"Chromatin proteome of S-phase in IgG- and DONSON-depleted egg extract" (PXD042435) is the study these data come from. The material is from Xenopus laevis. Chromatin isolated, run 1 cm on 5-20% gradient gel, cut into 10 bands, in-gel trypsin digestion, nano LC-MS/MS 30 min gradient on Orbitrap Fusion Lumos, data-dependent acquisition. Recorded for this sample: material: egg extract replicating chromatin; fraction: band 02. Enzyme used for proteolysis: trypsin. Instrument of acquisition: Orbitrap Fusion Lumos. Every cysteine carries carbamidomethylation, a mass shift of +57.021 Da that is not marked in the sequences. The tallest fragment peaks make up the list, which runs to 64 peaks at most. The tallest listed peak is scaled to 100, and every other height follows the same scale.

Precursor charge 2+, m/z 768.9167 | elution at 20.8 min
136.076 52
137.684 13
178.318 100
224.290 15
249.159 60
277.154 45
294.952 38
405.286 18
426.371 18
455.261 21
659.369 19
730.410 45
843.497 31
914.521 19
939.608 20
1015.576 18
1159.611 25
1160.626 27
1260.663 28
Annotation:
  659.37 y6
  730.41 y7
  843.50 y8
  914.52 y9
  1015.58 y10
  1159.61 y12
  1260.66 y13
  277.15 b2
  249.16 a2
  136.08 imm Y
Suggested sequence: YLTGSTAIAGVQVEK [99%]
Modifications: none
Monoisotopic mass: 1535.8195 Da
Precursor error: -0.4 ppm
Cleavages seen: 7 of 14
Residues whose order the peaks leave open: Y1-L2, G4-S5, G10-K15